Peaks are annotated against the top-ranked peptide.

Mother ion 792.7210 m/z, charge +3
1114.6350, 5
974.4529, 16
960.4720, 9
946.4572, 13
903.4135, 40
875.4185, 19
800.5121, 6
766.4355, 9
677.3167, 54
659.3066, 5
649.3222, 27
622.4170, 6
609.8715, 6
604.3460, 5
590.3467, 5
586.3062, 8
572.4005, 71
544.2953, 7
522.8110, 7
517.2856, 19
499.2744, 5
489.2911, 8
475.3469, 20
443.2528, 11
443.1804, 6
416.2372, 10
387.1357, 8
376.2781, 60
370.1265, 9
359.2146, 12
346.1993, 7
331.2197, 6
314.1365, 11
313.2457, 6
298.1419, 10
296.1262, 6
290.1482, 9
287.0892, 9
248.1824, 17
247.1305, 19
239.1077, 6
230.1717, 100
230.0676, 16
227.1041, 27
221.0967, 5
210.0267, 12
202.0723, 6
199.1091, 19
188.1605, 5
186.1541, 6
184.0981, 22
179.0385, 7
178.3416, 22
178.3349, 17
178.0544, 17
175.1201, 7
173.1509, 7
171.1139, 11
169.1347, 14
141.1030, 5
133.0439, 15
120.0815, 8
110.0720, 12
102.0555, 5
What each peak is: 376.2781 -> y1 +K(+229.16), 475.3469 -> y2 +V, 572.4005 -> y3 +P, 800.5121 -> y4 +K(+100.02), 359.2146 -> b1 +(+229.16)-E, 416.2372 -> b2 +G, 517.2856 -> b3 +T, 677.3167 -> b4 +C(+57.02), 903.4135 -> b6 +PE, 974.4529 -> b7 +A, 499.2744 -> b3-H2O, 659.3066 -> b4-H2O, 331.2197 -> a1, 489.2911 -> a3, 649.3222 -> a4, 875.4185 -> a6, 946.4572 -> a7, 296.1262 -> internal PTD-H2O, 298.1419 -> internal PEA, 314.1365 -> internal PTD, 387.1357 -> internal C(+57.02)PE, 443.1804 -> internal PTDE, 102.0555 -> E immonium, 133.0439 -> C(cam) immonium, 230.1717 -> intact tag
Candidate sequences:
1. (+229.16)-EGTC(+57.02)PEAPTDEC(+57.02)K(+100.02)PVK(+229.16) (confidence 0.90)
Mods: a TMT 6/10/11-plex tag on the N-terminus, carbamidomethylation on C4, carbamidomethylation on C12, succinylation on K13 and a TMT 6/10/11-plex tag on K16 | Elemental formula: C94[13C]8H164N22[15N]2O36S2 | Calculated mass: 2375.1391 Da | Precursor error: +0.9 ppm | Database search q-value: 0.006 | Neutral mass: 2375.141 Da

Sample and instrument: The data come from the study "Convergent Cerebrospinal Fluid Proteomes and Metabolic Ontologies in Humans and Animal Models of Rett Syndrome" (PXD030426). The study's record names Homo sapiens and Rattus norvegicus. The study compares proteomes of wild type and Mecp2 knockout rat cortex, hippocampus and cerebrospinal fluid at postnatal day 25, cerebrospinal fluid of Rett syndrome patients before and after recombinant IGF-1 treatment, and LUHMES neurons carrying Mecp2 knockout or disease-associated point mutations. Tissue and cell samples were TMT-labelled; cerebrospinal fluid was measured label-free. Only two TMT pooled runs are deposited here. Proteolysis was carried out with trypsin. Instrument = Orbitrap Fusion Lumos; fragmentation = HCD.